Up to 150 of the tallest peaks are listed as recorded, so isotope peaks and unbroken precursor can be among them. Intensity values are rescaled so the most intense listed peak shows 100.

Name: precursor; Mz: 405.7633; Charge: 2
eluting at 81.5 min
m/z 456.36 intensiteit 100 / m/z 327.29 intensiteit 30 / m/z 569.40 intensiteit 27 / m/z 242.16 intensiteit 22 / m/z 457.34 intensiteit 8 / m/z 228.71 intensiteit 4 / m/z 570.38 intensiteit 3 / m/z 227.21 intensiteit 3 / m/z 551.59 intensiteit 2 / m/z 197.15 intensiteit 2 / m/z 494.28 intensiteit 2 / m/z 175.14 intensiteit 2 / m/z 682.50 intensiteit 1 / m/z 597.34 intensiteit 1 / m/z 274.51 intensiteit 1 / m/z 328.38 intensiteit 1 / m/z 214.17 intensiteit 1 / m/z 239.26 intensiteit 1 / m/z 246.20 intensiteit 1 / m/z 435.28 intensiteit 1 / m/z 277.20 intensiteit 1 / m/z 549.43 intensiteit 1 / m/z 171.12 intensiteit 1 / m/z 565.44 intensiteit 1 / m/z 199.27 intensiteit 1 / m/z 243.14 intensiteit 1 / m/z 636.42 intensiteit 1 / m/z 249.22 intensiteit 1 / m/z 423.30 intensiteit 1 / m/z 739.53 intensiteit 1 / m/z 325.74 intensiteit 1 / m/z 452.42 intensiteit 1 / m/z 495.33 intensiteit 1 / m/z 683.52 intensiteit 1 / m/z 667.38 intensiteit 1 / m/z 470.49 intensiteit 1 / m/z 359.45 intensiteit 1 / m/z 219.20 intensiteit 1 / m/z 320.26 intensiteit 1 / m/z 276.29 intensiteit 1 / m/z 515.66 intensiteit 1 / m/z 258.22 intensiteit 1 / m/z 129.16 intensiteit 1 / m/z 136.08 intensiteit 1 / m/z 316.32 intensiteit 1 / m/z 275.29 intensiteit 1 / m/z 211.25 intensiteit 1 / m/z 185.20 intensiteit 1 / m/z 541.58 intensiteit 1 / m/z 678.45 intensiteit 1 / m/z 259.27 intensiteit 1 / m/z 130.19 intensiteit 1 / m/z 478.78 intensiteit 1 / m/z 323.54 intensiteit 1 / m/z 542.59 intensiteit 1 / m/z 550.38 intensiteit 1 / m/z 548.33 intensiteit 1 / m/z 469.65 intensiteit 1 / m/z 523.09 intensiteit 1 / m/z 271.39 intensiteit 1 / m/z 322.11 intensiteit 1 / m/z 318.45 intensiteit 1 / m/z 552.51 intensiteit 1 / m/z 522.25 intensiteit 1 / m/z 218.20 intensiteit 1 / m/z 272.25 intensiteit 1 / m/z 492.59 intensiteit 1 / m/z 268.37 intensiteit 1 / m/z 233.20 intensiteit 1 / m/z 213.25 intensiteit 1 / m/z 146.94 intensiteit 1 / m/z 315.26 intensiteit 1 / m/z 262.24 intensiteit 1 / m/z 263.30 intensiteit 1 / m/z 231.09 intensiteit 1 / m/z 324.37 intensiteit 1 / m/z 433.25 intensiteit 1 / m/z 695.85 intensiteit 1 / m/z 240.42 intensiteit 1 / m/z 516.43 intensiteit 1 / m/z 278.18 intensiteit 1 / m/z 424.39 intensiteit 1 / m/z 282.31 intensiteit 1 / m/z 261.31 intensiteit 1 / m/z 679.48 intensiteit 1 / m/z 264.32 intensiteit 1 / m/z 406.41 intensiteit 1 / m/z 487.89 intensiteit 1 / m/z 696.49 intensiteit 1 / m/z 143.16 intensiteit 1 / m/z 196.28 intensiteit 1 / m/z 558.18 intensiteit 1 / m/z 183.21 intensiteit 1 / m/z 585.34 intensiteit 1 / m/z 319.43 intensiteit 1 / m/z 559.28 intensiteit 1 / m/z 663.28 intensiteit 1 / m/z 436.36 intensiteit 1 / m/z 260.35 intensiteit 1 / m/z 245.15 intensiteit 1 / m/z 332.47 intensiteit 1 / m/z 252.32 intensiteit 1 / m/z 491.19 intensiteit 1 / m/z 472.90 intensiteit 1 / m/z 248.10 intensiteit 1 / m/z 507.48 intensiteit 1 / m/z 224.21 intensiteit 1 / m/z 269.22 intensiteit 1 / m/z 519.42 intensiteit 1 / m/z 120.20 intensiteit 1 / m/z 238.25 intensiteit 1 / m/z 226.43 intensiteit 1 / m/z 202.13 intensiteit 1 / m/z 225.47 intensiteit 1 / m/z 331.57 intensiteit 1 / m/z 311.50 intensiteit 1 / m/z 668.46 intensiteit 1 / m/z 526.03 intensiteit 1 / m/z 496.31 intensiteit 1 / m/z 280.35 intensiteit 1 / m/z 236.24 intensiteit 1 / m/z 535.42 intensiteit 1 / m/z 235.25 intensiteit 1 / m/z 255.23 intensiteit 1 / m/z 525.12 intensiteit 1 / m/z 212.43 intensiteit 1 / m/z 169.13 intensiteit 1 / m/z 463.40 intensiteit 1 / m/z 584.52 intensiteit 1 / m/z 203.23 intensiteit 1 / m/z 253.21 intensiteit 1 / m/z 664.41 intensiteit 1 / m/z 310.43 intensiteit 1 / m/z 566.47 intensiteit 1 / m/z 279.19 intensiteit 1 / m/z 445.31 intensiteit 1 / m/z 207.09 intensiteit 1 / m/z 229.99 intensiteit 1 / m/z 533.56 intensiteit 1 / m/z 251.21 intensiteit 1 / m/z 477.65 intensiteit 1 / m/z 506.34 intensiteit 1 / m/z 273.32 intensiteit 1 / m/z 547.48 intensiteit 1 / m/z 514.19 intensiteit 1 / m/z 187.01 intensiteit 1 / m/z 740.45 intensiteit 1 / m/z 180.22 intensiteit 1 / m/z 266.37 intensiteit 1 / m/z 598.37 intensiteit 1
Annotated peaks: y(4)²⁺ at 228.71, b(3) at 242.16, a(4) at 327.29, y(4) at 456.36, y(4) iso1 at 457.34, y(5) at 569.40, y(5) iso1 at 570.38
Peptide: AGILPIAR
Confidence in the match: very strong
Mods: none
Theoretical neutral mass: 809.5123 Da
Mass error: -0.3 ppm
Intensity explained: 78%
Backbone bonds with an ion: 2 of 7
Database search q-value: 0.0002

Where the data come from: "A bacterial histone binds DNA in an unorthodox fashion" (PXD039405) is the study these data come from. Sample conditions: organism: Bdellovibrio bacteriovorus; material: cells; extract: sucrose gradient top fraction (soluble cytosolic proteins); method: LTQ Orbitrap Velos, CID, 120 min stepped gradient. Peptides were produced with trypsin as the protease. Fragmented by CID. Expect fragment mass errors of up to 0.5 m/z.